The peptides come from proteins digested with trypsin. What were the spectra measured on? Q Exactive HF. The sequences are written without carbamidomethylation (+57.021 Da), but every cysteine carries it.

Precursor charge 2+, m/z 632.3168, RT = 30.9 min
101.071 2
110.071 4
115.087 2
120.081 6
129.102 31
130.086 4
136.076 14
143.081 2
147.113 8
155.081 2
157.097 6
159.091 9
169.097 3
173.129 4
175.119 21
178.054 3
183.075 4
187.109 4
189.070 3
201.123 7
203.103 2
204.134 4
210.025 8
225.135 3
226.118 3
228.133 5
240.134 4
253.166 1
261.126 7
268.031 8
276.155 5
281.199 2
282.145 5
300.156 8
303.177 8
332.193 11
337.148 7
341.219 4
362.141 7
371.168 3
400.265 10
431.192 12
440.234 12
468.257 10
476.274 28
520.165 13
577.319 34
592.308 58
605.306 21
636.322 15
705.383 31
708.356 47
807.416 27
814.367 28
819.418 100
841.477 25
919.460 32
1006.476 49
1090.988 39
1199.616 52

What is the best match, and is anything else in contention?
#1 GVGDQVMTSLEK (0.99)

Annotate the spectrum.
Q immonium = 101.071, a2 = 129.102, y1-NH3 = 130.086, y1 = 147.113, b2 = 157.097, y2 = 276.155, y4 = 476.274, y5 = 577.319, y6 = 708.356

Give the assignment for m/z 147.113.
You are looking at y1 at m/z 147.113, which corresponds to the last residue (K), charge 1+.

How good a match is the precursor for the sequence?
Theory gives m/z 632.3161; the error is then +1.1 ppm.